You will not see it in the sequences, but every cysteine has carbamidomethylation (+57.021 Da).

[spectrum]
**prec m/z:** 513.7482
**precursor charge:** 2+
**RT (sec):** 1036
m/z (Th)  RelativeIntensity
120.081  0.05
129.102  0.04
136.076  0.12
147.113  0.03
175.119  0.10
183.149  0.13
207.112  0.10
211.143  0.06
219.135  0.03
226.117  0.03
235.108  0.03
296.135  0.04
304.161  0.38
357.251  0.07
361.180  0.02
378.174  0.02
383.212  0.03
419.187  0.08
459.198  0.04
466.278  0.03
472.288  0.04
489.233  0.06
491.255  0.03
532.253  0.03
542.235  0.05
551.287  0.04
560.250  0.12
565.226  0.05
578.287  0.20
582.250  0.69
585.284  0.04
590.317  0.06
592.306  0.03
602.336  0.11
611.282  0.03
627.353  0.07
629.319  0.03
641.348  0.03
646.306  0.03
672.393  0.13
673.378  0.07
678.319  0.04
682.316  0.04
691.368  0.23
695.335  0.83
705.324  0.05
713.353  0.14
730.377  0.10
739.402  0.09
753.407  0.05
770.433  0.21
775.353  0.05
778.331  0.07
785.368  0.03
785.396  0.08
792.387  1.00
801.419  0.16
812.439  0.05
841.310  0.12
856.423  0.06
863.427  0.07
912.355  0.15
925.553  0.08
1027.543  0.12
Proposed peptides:
1. YAPLYDER (99%)
PTMs: none
Chemical formula: C47H67N11O15
Share of listed intensity explained: 53%
Cleavages seen: 7 of 7
Residues the ladder does not order: none
Peaks accounted for: 175.12 = y1; 304.16 = y2; 419.19 = y3; 582.25 = y4; 695.34 = y5; 792.39 = y6; 863.43 = y7; 235.11 = b2; 565.23 = y4-NH3; 775.35 = y6-NH3; 705.32 = b6-H2O; 207.11 = a2; 183.15 = int. PL-CO; 211.14 = int. PL; 489.23 = int. PLYD; 136.08 = Y immonium

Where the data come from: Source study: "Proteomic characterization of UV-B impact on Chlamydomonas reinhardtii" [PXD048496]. Taxon: Chlamydomonas reinhardtii. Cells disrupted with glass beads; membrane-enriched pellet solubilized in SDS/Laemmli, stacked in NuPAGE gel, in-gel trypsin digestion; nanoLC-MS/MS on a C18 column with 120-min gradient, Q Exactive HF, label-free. Experimental condition: material: cells, membrane-enriched pellet; treatment: UV-B; time: 16 h; medium: High Salt Medium. Proteins were cut into peptides with trypsin. Data were collected on Q Exactive HF.